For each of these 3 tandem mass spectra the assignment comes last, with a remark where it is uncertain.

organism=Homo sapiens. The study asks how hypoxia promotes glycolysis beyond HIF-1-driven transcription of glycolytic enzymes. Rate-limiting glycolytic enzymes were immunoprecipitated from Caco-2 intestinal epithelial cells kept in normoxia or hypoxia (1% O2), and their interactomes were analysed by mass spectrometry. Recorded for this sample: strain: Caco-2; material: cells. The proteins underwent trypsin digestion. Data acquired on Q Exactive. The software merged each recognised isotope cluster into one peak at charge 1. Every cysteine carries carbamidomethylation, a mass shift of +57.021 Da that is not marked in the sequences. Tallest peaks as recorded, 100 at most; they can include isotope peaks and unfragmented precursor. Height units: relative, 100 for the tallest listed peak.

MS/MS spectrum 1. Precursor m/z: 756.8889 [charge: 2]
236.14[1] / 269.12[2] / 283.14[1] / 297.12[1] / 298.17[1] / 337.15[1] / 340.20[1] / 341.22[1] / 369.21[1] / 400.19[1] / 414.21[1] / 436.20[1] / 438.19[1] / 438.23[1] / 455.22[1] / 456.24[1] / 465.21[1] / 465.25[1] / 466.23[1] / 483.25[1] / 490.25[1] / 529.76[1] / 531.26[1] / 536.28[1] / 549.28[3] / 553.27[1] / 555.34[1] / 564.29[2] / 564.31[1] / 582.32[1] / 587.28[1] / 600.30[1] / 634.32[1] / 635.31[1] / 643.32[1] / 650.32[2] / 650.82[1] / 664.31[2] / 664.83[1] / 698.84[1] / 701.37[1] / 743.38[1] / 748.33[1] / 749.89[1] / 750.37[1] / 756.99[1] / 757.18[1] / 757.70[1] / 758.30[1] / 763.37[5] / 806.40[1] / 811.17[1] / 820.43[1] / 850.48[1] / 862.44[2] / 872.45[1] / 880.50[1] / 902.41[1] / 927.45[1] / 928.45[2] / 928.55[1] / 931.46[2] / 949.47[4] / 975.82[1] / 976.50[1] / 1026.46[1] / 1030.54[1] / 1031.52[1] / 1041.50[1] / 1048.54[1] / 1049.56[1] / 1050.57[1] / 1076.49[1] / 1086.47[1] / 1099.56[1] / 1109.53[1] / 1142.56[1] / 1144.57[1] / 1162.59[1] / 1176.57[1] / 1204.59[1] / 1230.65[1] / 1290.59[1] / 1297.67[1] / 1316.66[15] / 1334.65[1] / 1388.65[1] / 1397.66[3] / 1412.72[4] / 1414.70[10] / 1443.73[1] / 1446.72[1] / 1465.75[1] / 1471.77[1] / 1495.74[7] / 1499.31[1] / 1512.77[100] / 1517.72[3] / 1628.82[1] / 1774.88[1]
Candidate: VPT[-18.0106]ANVSVVDLTCR
Match confidence: medium
Other contenders: VPTANVS[-18.0106]VVDLTCR (very low)
Ion assignments (best match):
269.12  internal T[-18.0106]AN
465.25  b5
549.28  y4
564.31  b6
634.32  b7-NH3
650.32  y12-NH3^2+
664.31  y5
698.84  y13-NH3^2+
763.37  y6
862.44  y7
931.46  y8-H2O
949.47  y8
1030.54  y9-H2O
1031.52  y9-NH3
1048.54  y9
1144.57  y10-H2O
1162.59  y10
1316.66  y12

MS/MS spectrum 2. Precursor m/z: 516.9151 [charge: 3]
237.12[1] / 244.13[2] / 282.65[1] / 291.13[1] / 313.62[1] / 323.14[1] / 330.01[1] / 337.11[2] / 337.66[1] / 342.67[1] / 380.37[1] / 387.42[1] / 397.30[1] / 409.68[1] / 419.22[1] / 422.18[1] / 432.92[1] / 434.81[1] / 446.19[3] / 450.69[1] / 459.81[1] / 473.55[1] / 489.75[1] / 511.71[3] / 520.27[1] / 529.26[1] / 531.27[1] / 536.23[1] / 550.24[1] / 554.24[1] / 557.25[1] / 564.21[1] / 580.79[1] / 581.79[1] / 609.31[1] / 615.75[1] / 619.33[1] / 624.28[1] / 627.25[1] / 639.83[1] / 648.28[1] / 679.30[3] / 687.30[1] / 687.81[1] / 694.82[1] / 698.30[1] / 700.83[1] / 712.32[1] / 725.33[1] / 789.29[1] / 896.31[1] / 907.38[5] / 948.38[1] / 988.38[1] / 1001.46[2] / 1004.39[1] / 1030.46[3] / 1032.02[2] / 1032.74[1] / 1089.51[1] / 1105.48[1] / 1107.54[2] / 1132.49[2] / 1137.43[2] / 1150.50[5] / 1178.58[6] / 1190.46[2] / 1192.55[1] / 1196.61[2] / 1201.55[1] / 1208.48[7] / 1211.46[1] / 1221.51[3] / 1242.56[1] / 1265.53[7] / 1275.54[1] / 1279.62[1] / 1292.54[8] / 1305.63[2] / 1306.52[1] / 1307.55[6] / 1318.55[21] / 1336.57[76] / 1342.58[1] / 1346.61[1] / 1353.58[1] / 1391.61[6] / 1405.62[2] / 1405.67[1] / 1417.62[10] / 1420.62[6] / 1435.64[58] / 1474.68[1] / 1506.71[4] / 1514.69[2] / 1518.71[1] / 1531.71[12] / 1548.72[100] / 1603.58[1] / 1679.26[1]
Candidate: IVADKDYSVTANSK + a potassium ion in place of a proton (+37.956 Da) (site open)
Match confidence: fairly high
Other contenders: n/a
Ion assignments:
244.13  internal DK
419.22  y4
422.18  b7^2+
446.19  y12^3+
511.71  y9^2+
520.27  y5
557.25  b10-NH3^2+
619.33  y6
1004.39  y9-H2O
1132.49  y10-H2O
1150.50  y10
1201.55  b11
1265.53  y11
1318.55  y12-H2O
1336.57  y12
1417.62  y13-H2O
1435.64  y13
1548.72  parent

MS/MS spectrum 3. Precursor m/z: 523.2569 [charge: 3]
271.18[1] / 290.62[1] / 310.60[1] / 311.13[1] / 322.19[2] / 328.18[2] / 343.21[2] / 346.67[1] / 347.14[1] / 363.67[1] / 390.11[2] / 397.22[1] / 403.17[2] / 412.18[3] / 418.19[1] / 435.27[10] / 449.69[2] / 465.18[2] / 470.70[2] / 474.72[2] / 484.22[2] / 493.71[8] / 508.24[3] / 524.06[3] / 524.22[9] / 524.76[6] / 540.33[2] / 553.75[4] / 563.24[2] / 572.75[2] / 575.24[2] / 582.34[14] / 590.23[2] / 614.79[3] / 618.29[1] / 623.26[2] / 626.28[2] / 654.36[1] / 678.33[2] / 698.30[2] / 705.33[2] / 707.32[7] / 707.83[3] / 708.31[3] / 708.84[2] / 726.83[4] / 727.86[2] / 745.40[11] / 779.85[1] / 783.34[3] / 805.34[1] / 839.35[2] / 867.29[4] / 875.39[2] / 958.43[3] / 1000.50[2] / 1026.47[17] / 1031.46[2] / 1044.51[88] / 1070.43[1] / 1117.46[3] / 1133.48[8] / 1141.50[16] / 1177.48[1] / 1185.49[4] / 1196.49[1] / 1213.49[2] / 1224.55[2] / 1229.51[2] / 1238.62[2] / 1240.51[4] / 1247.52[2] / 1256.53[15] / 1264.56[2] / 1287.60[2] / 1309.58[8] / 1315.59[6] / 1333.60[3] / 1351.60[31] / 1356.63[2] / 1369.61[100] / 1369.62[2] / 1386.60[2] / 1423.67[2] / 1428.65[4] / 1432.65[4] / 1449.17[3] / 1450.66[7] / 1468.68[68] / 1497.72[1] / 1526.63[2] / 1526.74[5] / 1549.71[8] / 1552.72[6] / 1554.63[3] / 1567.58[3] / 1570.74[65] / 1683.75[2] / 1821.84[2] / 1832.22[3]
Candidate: VVLDDKDYFLFR with a potassium ion in place of a proton (+37.956 Da) (unlocalised)
Match confidence: fairly high
Other contenders: n/a
Ion assignments:
322.19  y2
328.18  internal VLD
403.17  b7-H2O^2+
412.18  b7^2+
435.27  y3
449.69  y6^2+
493.71  b8^2+
582.34  y4
614.79  b10-H2O^2+
745.40  y5
805.34  b7-H2O
1026.47  y7
1133.48  b9
1141.50  y8
1256.53  y9
1351.60  y10-H2O
1369.62  y10
1450.66  y11-H2O
1468.68  y11